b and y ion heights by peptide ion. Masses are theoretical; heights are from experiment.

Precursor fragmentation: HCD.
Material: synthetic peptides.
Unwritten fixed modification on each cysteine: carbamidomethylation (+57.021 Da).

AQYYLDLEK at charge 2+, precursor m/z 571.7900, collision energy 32
147.11	10	y_1
200.10	100	b_2
276.16	12	y_2
363.17	10	b_3
389.24	23	y_3
390.71	2	y_6(2+)
472.24	1	y_7(2+)
504.27	25	y_4
526.23	1	b_4
536.27	1	y_8(2+)
617.35	29	y_5
780.41	35	y_6
943.48	74	y_7
1071.54	1	y_8

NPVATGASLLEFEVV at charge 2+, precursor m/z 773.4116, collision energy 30
217.15	61	y_2
311.17	30	b_3
382.21	26	b_4
611.31	30	b_7
698.35	33	b_8
811.43	46	b_9
924.51	51	b_10
1053.56	100	b_11

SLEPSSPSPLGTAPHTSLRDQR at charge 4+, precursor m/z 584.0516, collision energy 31
175.12	4	y_1
201.12	78	b_2
303.18	58	y_2
330.17	18	b_3
370.53	7	y_9(3+)
427.89	2	y_11(3+)
446.90	2	y_12(3+)
514.25	2	b_5
516.95	57	y_14(3+)
545.96	7	y_15(3+)
555.29	36	y_9(2+)
578.31	26	y_16(3+)
590.81	12	y_10(2+)
607.32	14	y_17(3+)
641.34	14	y_11(2+)
668.68	41	y_19(3+)
669.85	100	y_12(2+)
687.39	1	y_5
698.34	3	b_7
726.39	26	y_13(2+)
774.92	78	y_14(2+)
785.37	5	b_8
818.43	19	y_15(2+)
866.96	58	y_16(2+)
910.47	19	y_17(2+)
953.99	16	y_18(2+)
1109.58	1	y_9

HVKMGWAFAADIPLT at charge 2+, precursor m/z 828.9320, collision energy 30
120.07	1	y_1
233.15	10	y_2
237.13	14	b_2
330.20	100	y_3
365.23	2	b_3
405.71	2	b_7(2+)
443.29	6	y_4
479.24	5	b_8(2+)
496.27	2	b_4
514.76	6	b_9(2+)
550.28	4	b_10(2+)
553.29	2	b_5
607.79	64	b_11(2+)
664.33	8	b_12(2+)
712.86	8	b_13(2+)
739.37	6	b_6
769.40	3	b_14(2+)
810.41	8	b_7
957.48	6	b_8
1028.51	6	b_9
1099.55	5	b_10
1214.58	24	b_11
1327.66	41	b_12

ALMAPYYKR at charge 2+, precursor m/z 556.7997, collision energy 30
175.12	10	y_1
185.13	32	b_2
303.21	2	y_2
315.17	1	y_4(2+)
316.17	33	b_3
363.70	40	y_5(2+)
387.21	6	b_4
399.22	17	y_6(2+)
464.74	19	y_7(2+)
466.28	3	y_3
521.28	7	y_8(2+)
629.34	5	y_4
726.39	100	y_5
797.43	43	y_6
928.47	47	y_7
1041.56	1	y_8

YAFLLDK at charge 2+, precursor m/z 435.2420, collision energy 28
147.11	9	y_1
235.11	51	b_2
244.66	1	y_4(2+)
262.14	27	y_2
318.19	5	y_5(2+)
353.71	1	y_6(2+)
375.22	33	y_3
382.18	7	b_3
488.31	24	y_4
495.26	1	b_4
608.34	1	b_5
635.38	100	y_5
706.41	58	y_6
723.37	1	b_6

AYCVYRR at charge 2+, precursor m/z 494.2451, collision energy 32
175.12	100	y_1
235.11	24	b_2
377.19	53	y_5(2+)
395.14	26	b_3
458.73	41	y_6(2+)
593.35	16	y_4
753.38	26	y_5
813.37	41	b_6

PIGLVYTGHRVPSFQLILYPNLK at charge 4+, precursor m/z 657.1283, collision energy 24
147.11	7	y_1
211.14	15	b_2
260.20	3	y_2
268.17	3	b_3
317.68	3	y_5(2+)
374.22	5	y_6(2+)
381.25	3	b_4
430.77	12	y_7(2+)
471.29	38	y_4
480.32	2	b_5
487.31	3	y_8(2+)
508.95	2	b_14(3+)
547.81	2	b_10(2+)
551.34	3	y_9(2+)
551.64	100	b_15(3+)
589.33	94	b_16(3+)
597.34	3	b_11(2+)
627.02	29	b_17(3+)
628.03	2	y_16(3+)
634.36	58	y_5
664.72	11	b_18(3+)
689.39	5	b_13(2+)
747.44	95	y_6
749.09	3	y_19(3+)
762.92	14	b_14(2+)
805.79	22	y_21(3+)
826.95	60	b_15(2+)
843.48	7	y_22(3+)
860.52	36	y_7
883.49	74	b_16(2+)
940.03	18	b_17(2+)
941.54	3	y_16(2+)
973.61	14	y_8
996.58	6	b_18(2+)

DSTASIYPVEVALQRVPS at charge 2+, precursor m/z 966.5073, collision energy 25
203.10	35	y_2
302.17	5	y_3
304.11	3	b_3
375.15	8	b_4
458.27	12	y_4
462.18	11	b_5
575.27	19	b_6
586.33	9	y_5
597.85	4	y_11(2+)
679.38	12	y_12(2+)
699.41	9	y_6
738.33	19	b_7
770.45	14	y_7
779.44	1	y_14(2+)
814.95	1	y_15(2+)
815.93	5	b_15(2+)
835.38	2	b_8
865.46	8	b_16(2+)
869.52	7	y_8
913.99	1	b_17(2+)
934.45	2	b_9
998.56	7	y_9
1063.49	2	b_10
1097.63	3	y_10
1162.56	3	b_11
1194.68	100	y_11
1233.60	2	b_12
1346.68	1	b_13
1357.75	56	y_12
1470.83	6	y_13
1474.74	1	b_14
1557.86	5	y_14
1628.90	1	y_15
1630.84	2	b_15
1729.91	8	b_16

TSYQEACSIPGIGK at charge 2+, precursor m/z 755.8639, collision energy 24
147.11	4	y_1
204.13	27	y_2
317.22	2	y_3
352.15	3	b_3
374.24	5	y_4
471.29	100	y_5
480.21	6	b_4
580.29	5	y_11(2+)
584.38	2	y_6
609.25	7	b_5
661.82	13	y_12(2+)
671.41	8	y_7
680.29	5	b_6
831.44	18	y_8
840.32	3	b_7
902.48	27	y_9
927.35	2	b_8
1031.52	19	y_10
1040.44	8	b_9
1159.58	7	y_11
1307.59	3	b_12
1322.64	3	y_12

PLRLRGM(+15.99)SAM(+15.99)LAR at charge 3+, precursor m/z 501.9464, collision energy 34
175.12	100	y_1
211.14	7	b_2
246.16	12	y_2
253.64	1	y_4(2+)
289.16	2	y_5(2+)
318.72	17	b_5(2+)
347.23	4	b_6(2+)
359.24	18	y_3
367.25	6	b_3
420.75	5	b_7(2+)
464.26	6	b_8(2+)
499.78	11	b_9(2+)
506.28	11	y_4
569.30	6	y_10(2+)
573.30	16	b_10(2+)
577.31	16	y_5
629.84	10	b_11(2+)
664.34	11	y_6
665.36	16	b_12(2+)
703.89	7	y_12(2+)

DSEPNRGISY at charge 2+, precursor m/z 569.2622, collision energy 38
182.08	58	y_1
203.07	12	b_2
269.11	30	y_2
332.11	1	b_3
403.71	6	y_7(2+)
595.32	5	y_5
699.31	5	b_6
709.36	10	y_6
756.33	15	b_7
806.42	100	y_7
869.41	6	b_8
935.46	7	y_8
956.44	4	b_9

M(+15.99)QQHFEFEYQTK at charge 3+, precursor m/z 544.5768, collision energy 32
147.11	31	y_1
248.16	58	y_2
270.14	6	y_4(2+)
271.11	9	b_4(2+)
276.10	16	b_2
344.65	9	b_5(2+)
376.22	23	y_3
404.16	19	b_3
408.20	7	y_6(2+)
409.17	18	b_6(2+)
482.70	5	b_7(2+)
539.28	100	y_4
541.22	32	b_4
546.26	3	y_8(2+)
547.22	6	b_8(2+)
614.79	27	y_9(2+)
628.76	1	b_9(2+)
668.33	72	y_5
678.81	4	y_10(2+)
688.29	7	b_5
742.84	2	y_11(2+)
815.39	93	y_6
817.33	16	b_6
944.44	41	y_7
964.40	6	b_7
1091.50	26	y_8
1093.44	11	b_8
1228.56	4	y_9
1256.50	2	b_9